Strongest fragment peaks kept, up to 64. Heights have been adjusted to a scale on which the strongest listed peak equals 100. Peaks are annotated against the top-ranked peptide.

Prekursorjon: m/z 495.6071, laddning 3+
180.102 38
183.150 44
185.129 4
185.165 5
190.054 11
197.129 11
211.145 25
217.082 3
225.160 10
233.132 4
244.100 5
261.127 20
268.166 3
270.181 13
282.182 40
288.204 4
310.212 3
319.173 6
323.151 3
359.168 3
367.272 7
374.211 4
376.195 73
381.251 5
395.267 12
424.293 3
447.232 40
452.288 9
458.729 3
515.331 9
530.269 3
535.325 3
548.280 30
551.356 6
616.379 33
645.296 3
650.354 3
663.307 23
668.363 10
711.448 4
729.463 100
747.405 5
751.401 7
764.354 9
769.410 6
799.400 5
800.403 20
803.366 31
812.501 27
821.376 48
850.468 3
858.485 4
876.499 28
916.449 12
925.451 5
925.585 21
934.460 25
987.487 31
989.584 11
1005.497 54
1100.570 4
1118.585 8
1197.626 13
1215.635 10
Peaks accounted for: 376.195: y4 | 1005.497: y11 | 821.376: y9 | 183.150: int PI-CO | 447.232: y5 | 282.182: int PIA | 803.366: y9-H2O | 987.487: y11-H2O | 548.280: y6 | 211.145: int PI | 934.460: y10 | 663.307: y7 | 270.181: b3 | 1197.626: y13-H2O | 916.449: y10-H2O | 395.267: int PIAL | 197.129: int VP | 1215.635: y13 | 764.354: y8 | 452.288: int PIALG | 1118.585: y12 | 319.173: y3 | 551.356: b6 | 381.251: int VPIA | 1100.570: y12-H2O | 185.129: int IA | 645.296: y7-H2O | 310.212: int IVP | 458.729: y10-H2O++ | 359.168: y4-NH3 | 323.151: y7-H2O++ | 530.269: y6-H2O | 217.082: int TD
Proposed peptide: GIVPIALGTDTAGSGR
Conf.: 99%
Alternatives: none in contention
PTMs: none
Monoisotopic mass: 1483.7995 Da
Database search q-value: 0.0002
Protein's organism: Saccharomyces cerevisiae
Observed mass: 1483.799 Da

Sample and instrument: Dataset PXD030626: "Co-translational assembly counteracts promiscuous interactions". The sample under study is from Saccharomyces cerevisiae. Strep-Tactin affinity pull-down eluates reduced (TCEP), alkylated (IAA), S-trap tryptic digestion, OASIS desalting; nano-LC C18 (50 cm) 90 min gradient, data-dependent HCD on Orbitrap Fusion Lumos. The sample: material: affinity pull-down eluate. Digestion protease: trypsin. Tandem mass spectra were obtained on Orbitrap Fusion Lumos. The peak lists were processed by MaxQuant, which moves fragments of known charge to their 1+ m/z.